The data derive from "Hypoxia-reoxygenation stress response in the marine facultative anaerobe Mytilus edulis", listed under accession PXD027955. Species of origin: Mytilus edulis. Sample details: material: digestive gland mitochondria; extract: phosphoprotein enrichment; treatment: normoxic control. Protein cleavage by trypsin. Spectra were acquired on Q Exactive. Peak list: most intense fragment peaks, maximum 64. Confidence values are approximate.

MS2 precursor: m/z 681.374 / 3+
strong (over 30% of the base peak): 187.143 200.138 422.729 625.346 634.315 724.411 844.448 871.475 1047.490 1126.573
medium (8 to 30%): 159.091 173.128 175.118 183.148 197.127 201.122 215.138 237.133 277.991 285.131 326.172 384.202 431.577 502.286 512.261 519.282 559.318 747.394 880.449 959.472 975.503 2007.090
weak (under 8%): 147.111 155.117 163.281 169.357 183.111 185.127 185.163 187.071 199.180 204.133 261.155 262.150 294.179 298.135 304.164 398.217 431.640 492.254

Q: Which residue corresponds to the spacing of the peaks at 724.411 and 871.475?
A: The difference is 147.064, which corresponds to phenylalanine (F), residue mass 147.068.

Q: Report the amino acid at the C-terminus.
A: R (arginine).

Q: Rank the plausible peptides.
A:
1) NIFHLVFIVDPLDKESR, very strong, 99%

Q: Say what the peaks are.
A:
mz,ion
844.448,y7
422.729,y7++
871.475,b7
724.411,b6
634.315,y5
200.138,a2
625.346,b5
519.282,y4
175.118,y1
747.394,y6
959.472,y8
285.131,internal-FH
512.261,b4
326.172,internal-DPL
262.150,y2
398.217,internal-IFH

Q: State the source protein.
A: HUGT (MEDL_42538, A0A8S3T7P7), residues 450 to 466.

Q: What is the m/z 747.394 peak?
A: That's y6 at m/z 747.394, in other words the last 6 residues (LDKESR), charge 1+.

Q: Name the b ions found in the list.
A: b4, b5, b6 and b7.